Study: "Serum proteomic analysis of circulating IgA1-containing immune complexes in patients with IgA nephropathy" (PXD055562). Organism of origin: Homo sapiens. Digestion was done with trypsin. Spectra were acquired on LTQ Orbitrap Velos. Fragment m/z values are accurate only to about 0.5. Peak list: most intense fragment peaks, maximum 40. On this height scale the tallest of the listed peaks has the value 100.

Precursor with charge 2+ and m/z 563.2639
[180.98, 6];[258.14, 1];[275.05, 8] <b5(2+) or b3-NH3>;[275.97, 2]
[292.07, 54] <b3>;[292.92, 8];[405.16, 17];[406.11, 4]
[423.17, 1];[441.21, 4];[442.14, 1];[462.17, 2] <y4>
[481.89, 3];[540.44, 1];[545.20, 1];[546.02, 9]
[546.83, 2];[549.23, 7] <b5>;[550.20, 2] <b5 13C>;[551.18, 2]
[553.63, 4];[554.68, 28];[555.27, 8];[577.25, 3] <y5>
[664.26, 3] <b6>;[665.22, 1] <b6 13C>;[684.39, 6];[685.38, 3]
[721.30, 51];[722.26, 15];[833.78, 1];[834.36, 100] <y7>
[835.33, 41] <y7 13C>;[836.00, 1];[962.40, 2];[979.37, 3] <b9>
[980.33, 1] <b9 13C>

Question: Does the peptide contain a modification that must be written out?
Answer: No reportable modification.

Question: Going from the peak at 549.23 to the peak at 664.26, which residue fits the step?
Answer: The peaks are 115.03 apart, matching aspartate (D) with residue mass 115.03.

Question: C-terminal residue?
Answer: K, that is, lysine.

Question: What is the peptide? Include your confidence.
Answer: CSTRTDVSEK (confident, 98%)

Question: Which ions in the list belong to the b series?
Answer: b3, b5, b6 and b9.

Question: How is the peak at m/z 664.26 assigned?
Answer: The ion observed at m/z 664.26 is b6. It represents the first 6 residues (CSTRTD), charge 1+.

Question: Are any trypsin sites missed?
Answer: Yes, 1; the enzyme did not cut after R4.

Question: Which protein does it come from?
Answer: Transcriptional activator GLI3 (GLI3, P10071), residues 23 to 32.